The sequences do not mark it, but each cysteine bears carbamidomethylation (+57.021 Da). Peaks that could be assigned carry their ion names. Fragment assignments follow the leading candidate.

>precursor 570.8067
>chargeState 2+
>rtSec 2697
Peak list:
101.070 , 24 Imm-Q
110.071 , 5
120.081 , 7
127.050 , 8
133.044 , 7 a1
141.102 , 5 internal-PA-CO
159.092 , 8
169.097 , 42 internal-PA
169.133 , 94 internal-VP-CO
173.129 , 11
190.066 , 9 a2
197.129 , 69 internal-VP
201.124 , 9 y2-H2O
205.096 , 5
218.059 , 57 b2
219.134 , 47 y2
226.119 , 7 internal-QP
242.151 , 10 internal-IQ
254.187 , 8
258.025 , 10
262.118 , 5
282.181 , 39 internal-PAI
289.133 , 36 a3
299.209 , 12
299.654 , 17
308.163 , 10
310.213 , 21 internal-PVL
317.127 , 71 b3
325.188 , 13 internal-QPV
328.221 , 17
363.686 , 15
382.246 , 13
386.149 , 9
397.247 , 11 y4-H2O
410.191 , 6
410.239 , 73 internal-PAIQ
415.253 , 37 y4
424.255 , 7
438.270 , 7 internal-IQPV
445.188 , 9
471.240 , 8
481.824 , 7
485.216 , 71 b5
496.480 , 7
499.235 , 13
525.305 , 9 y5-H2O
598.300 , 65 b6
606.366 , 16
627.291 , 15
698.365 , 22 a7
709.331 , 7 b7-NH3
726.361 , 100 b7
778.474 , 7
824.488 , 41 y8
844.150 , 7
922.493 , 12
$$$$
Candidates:
1) CGVPAIQPVLS | near certain, 99%
Formula: C50H85N13O15S
Calculated monoisotopic mass: 1139.6009 Da
Precursor mass error: -1.8 ppm
Share of listed intensity explained: 79%
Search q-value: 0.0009
Observed mass: 1139.599 Da
Cleavage: one end was not made by the enzyme

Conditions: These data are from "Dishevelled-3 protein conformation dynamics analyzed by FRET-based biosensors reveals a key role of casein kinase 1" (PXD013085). Species sampled: Homo sapiens. The peptides come from proteins digested with trypsin. The fragmentation method was HCD.